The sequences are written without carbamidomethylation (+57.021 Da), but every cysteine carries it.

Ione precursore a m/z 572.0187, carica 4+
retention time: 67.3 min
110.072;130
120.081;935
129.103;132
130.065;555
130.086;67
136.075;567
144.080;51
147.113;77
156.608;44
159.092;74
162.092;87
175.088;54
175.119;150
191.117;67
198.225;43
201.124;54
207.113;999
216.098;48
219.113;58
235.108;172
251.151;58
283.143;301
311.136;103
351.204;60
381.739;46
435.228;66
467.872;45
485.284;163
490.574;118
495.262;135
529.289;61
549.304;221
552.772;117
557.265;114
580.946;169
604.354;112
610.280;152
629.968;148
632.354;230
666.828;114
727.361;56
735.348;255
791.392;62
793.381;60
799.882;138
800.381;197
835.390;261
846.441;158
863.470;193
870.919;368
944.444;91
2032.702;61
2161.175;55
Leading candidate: SFYFAAEHLDDMNRWLNR (0.99)
Mods: none; Calculated monoisotopic mass: 2284.0484 Da; Precursor error: -1.2 ppm; Bond coverage: 11 of 17; Measured neutral mass: 2284.046 Da
Peak annotations:
110.072;130 [H immonium]
120.081;935 [F immonium]
129.103;132 [?]
130.065;555 [?]
130.086;67 [?]
136.075;567 [Y immonium]
144.080;51 [?]
147.113;77 [?]
156.608;44 [?]
159.092;74 [W immonium]
162.092;87 [?]
175.088;54 [?]
175.119;150 [y1]
191.117;67 [internal FA-28]
198.225;43 [?]
201.124;54 [?]
207.113;999 [a2]
216.098;48 [?]
219.113;58 [internal FA]
235.108;172 [b2]
251.151;58 [internal HL]
283.143;301 [internal FY-28]
311.136;103 [internal FY]
351.204;60 [?]
381.739;46 [?]
435.228;66 [?]
467.872;45 [?]
485.284;163 [?]
490.574;118 [y11^3]
495.262;135 [y7^2]
529.289;61 [?]
549.304;221 [?]
552.772;117 [y8^2]
557.265;114 [y13^3]
580.946;169 [y14^3]
604.354;112 [?]
610.280;152 [y9^2]
629.968;148 [y15^3]
632.354;230 [?]
666.828;114 [y10^2]
727.361;56 [?]
735.348;255 [y11^2]
791.392;62 [?]
793.381;60 [?]
799.882;138 [y12^2]
800.381;197 [y12^2 13C]
835.390;261 [y13^2]
846.441;158 [?]
863.470;193 [?]
870.919;368 [y14^2]
944.444;91 [y15^2]
2032.702;61 [?]
2161.175;55 [?]

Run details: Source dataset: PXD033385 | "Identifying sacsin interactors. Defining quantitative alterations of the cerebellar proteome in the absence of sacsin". Organisms in this study: Homo sapiens and Mus musculus. The sample: strain: C57BL/6; material: cerebellum; genotype: wild type; extract: whole tissue lysate (8 M urea); method: Orbitrap Exploris 480. Protease: trypsin. Note that fragmentation was by HCD.